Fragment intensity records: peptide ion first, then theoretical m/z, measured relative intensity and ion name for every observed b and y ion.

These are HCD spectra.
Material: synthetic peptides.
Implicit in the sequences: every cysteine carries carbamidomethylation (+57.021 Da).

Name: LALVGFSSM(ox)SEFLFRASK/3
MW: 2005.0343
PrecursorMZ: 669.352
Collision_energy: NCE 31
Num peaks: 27
147.1128 13 y1
185.1284 78 b2
234.1448 5 y2
298.2125 48 b3
305.1819 7 y3
397.2809 4 b4
461.2831 14 y4
542.7929 2 y9(2+)
608.3515 16 y5
616.3106 5 y10(2+)
659.8267 11 y11(2+)
703.3427 25 y12(2+)
721.4355 14 y6
776.8768 14 y13(2+)
805.3876 100 y14(2+)
854.9218 44 y15(2+)
868.5040 19 y7
911.4638 20 y16(2+)
930.4717 1 b17(2+)
946.9824 8 y17(2+)
997.5466 8 y8
1084.5786 17 y9
1231.6140 4 y10
1318.6460 5 y11
1405.6780 6 y12
1545.7657 2 b14
1609.7679 2 y14

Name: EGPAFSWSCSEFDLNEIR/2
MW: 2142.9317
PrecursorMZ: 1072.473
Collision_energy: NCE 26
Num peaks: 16
175.1190 30 y1
288.2030 10 y2
417.2456 20 y3
502.2296 50 b5
531.2885 30 y4
589.2617 20 b6
644.3726 30 y5
759.3995 20 y6
895.3961 20 y14(2+)
906.4680 30 y7
979.4411 60 y16(2+)
1122.5426 30 y9
1282.5732 50 y10
1369.6052 100 y11
1555.6846 40 y12
1642.7166 40 y13

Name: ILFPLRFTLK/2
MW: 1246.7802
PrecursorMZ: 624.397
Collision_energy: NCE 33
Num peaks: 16
147.1128 14 y1
227.1754 52 b2
260.1969 4 y2
374.2438 2 b3
437.7791 29 y7(2+)
508.3130 2 y4
511.3133 41 y8(2+)
567.8553 8 y9(2+)
664.4141 4 y5
740.4818 2 b6
777.4981 5 y6
874.5509 100 y7
988.5978 7 b8
1021.6193 64 y8
1101.6819 6 b9
1134.7034 12 y9

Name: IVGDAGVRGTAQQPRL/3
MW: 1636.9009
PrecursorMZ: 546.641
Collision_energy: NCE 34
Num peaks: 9
213.1598 10 b2
385.2558 3 y3
591.8387 4 y11(2+)
627.3573 50 y12(2+)
684.8707 5 y13(2+)
712.4100 1 y6
713.3815 100 y14(2+)
762.9157 34 y15(2+)
870.4792 3 y8

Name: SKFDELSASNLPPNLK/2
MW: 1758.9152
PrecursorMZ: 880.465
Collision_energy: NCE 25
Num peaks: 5
568.3453 100 y5
720.3563 14 b6
882.5043 14 y8
1040.5735 29 y10
1192.5845 57 b11

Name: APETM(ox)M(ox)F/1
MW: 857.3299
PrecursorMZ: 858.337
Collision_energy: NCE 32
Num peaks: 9
169.0972 53 b2
298.1397 40 b3
313.1216 100 y2
399.1874 71 b4
460.1570 55 y3
546.2228 75 b5
561.2047 54 y4
693.2582 42 b6
787.3001 60 y6

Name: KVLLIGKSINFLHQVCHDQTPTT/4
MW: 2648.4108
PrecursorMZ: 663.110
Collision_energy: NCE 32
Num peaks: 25
120.0655 92 y1
221.1132 25 y2
228.1707 18 b2
318.1660 100 y3
341.2547 17 b3
419.2137 10 y4
420.2893 2 b8(2+)
454.3388 25 b4
488.6414 5 b13(3+)
531.3276 7 b14(3+)
567.4229 25 b5
624.4443 5 b6
701.7226 30 b18(3+)
732.4585 13 b13(2+)
744.4088 37 b19(3+)
752.5392 3 b7
778.0913 23 b20(3+)
808.0898 2 y21(3+)
839.5713 3 b8
844.1248 2 b22(3+)
846.0220 3 b15(2+)
926.0373 3 b16(2+)
994.5668 3 b17(2+)
1052.0802 7 b18(2+)
1116.1095 3 b19(2+)

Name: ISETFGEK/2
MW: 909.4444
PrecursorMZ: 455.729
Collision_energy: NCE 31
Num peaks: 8
147.1128 5 y1
201.1234 8 b2
276.1554 5 y2
333.1768 20 y3
480.2453 15 y4
581.2930 21 y5
710.3356 27 y6
797.3676 100 y7

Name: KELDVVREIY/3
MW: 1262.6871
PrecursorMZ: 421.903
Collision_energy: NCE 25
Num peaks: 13
182.0812 100 y1
258.1448 2 b2
295.1652 2 y2
371.2289 5 b3
420.7505 2 b7(2+)
485.2718 38 b8(2+)
486.2558 31 b4
541.8138 45 b9(2+)
580.3090 17 y4
585.3243 15 b5
679.3774 11 y5
684.3926 1 b6
969.5364 3 b8

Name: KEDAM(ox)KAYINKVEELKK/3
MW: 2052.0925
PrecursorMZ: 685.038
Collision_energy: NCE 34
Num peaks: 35
147.1128 100 y1
258.1448 25 b2
275.2078 70 y2
373.1718 30 b3
388.2918 35 y3
395.6918 15 b7(2+)
437.2738 10 y7(2+)
444.2089 10 b4
477.2235 15 b8(2+)
494.2953 10 y8(2+)
517.3344 20 y4
591.2443 15 b5
646.3770 50 y5
654.8345 15 b11(2+)
667.8876 10 y11(2+)
704.3687 10 b12(2+)
719.3392 20 b6
731.9351 10 y12(2+)
745.4454 65 y6
768.8900 5 b13(2+)
790.3763 10 b7
833.4113 10 b14(2+)
840.9713 10 y14(2+)
873.5404 30 y7
889.9533 10 b15(2+)
898.4847 15 y15(2+)
953.4397 15 b8
954.0008 10 b16(2+)
963.0060 20 y16(2+)
987.5833 55 y8
1066.5238 10 b9
1100.6674 20 y9
1180.5667 5 b10
1263.7307 20 y10
1334.7678 15 y11

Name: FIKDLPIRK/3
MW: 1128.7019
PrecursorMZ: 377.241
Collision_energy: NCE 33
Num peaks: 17
147.1128 6 y1
252.6445 4 b4(2+)
257.1790 30 y4(2+)
261.1598 5 b2
303.2139 14 y2
313.7210 2 y5(2+)
371.2345 6 y6(2+)
389.2547 2 b3
416.2980 39 y3
435.2820 17 y7(2+)
491.8240 3 y8(2+)
504.2816 23 b4
513.3508 100 y4
617.3657 5 b5
626.4348 35 y5
741.4617 46 y6
869.5567 4 y7

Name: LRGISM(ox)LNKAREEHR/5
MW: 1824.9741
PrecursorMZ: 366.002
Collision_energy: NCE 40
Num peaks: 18
135.5999 2 b2(2+)
156.5926 2 y2(2+)
175.1190 100 y1
264.1686 1 b5(2+)
270.1924 25 b2
309.1703 1 y7(3+)
312.1779 61 y2
327.2139 39 b3
347.1846 1 y8(3+)
363.6857 5 y5(2+)
399.2043 26 y6(2+)
440.2980 9 b4
441.2205 10 y3
463.2518 26 y7(2+)
520.2732 42 y8(2+)
527.3300 4 b5
570.2631 13 y4
576.8152 29 y9(2+)

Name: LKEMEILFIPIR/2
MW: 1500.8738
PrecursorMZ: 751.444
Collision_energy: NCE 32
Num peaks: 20
175.1190 17 y1
242.1863 33 b2
288.2030 1 y2
371.2289 33 b3
385.2558 44 y3
498.3398 18 y4
502.2694 7 b4
631.3120 17 b5
645.4083 50 y5
694.9022 26 y11(2+)
744.3961 13 b6
758.4923 69 y6
857.4801 5 b7
871.5764 48 y7
1000.6190 50 y8
1004.5485 8 b8
1117.6326 5 b9
1131.6594 61 y9
1260.7020 100 y10
1388.7970 2 y11